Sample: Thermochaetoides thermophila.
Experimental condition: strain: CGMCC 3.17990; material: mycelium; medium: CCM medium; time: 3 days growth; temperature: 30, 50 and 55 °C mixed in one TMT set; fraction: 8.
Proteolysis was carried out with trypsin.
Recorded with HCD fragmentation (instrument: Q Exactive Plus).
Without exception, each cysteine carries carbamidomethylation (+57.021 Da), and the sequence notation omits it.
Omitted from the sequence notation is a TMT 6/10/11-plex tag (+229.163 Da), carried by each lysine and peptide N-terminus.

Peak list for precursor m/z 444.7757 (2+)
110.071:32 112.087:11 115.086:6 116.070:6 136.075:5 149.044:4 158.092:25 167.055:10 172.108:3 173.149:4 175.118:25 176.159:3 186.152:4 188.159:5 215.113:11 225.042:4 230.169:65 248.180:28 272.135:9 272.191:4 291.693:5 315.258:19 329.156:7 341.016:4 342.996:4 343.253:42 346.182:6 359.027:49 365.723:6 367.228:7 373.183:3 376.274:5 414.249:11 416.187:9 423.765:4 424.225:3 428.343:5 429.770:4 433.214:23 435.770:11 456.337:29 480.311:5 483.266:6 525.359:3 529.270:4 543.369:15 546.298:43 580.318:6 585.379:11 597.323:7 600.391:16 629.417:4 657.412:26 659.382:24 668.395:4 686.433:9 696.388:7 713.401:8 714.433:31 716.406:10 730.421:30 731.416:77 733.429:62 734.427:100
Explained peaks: imm. R-NH3 (112.087), y1-NH3 (158.092), y1 (175.118), y2-NH3 (215.113), intact tag (230.169), y3-NH3 (272.135), a1 (315.258), y4-NH3 (329.156), b1 (343.253), y4 (346.182), y5-NH3 (416.187), a2 (428.343), y5 (433.214), parent-H2O++ (435.770), b2 (456.337), b3-H2O (525.359), y6-NH3 (529.270), b3 (543.369), y6 (546.298), b4 (600.391), a5 (629.417), b5 (657.412), a6 (686.433), b6 (714.433)
Best hit: LISGGGR
Est. probability: 0.99
Modified residues: only the fixed ones | Formula: C35[13C]4H70N11[15N]O11 | Theoretical neutral mass: 887.5392 Da | Mass error: -2.6 ppm | Bond coverage: 6 of 6 | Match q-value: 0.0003 | Taxon: Chaetomium thermophilum | Neutral mass: 887.537 Da | Residues whose order the peaks leave open: none